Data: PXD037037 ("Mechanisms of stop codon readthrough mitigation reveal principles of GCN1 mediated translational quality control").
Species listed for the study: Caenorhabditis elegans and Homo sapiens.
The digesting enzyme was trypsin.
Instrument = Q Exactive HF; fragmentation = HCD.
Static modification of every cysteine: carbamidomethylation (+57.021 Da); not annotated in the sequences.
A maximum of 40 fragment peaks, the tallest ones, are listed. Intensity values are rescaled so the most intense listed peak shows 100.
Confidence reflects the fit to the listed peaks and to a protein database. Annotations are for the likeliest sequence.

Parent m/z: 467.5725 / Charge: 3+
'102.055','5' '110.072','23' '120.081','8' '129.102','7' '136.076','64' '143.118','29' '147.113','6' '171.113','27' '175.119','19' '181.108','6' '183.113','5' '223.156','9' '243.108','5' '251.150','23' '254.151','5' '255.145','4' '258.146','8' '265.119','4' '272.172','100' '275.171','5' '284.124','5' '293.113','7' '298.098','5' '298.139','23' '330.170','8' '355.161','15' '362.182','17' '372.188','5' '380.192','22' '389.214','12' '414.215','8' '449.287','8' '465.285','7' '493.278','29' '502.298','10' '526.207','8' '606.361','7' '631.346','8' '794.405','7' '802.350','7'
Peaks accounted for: 175.119 = y1 +R, 272.172 = y2 +P, 414.215 = b3 +YLH, 802.350 = b6 +CLD, 255.145 = y2-NH3, 526.207 = internal HCLD, 110.072 = H immonium, 136.076 = Y immonium
Ranked matches: {"YLHCLDVIDPR": "good"}
Molecular formula: C62H97N17O18S; Calculated mass: 1399.6918 Da; Explained intensity: 40%; Backbone bonds with an ion: 4 of 10; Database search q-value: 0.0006; Source protein: Sideroflexin-5 (sfxn-5, Q5FC79); Location: 32-42; Species: Caenorhabditis elegans; Precursor neutral mass: 1399.696 Da